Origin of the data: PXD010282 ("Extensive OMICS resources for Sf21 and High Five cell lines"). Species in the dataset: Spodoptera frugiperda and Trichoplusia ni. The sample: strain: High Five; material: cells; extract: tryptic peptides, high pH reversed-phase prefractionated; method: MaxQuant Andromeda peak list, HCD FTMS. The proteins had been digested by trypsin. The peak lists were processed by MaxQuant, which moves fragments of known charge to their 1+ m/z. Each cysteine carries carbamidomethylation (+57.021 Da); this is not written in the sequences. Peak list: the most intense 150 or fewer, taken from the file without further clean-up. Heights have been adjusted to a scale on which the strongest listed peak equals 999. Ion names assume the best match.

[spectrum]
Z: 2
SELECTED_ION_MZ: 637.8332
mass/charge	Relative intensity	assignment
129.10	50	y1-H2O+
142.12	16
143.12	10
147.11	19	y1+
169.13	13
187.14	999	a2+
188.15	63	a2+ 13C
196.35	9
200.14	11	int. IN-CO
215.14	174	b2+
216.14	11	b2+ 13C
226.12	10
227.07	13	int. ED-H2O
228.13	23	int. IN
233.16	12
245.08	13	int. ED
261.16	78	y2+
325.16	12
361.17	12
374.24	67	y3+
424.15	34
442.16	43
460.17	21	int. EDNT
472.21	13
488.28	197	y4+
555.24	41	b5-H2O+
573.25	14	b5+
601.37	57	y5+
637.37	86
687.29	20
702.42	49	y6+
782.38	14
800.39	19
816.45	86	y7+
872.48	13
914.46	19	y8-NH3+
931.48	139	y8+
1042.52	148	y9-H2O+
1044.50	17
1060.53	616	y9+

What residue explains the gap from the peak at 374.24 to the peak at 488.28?
Taking the difference yields 114.04, in agreement with asparagine (N), residue mass 114.04.

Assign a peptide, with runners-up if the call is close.
TIEDNTINLNK, 99%

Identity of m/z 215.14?
The ion b2+ accounts for m/z 215.14: the first 2 residues (TI), charge 1+.

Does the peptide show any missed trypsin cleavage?
It has none.

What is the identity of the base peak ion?
The peak at m/z 187.14 is the ion a2+, which here means the first 2 residues (TI), charge 1+, minus CO.

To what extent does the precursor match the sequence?
We calculate m/z 637.8330, so the error is +0.4 ppm.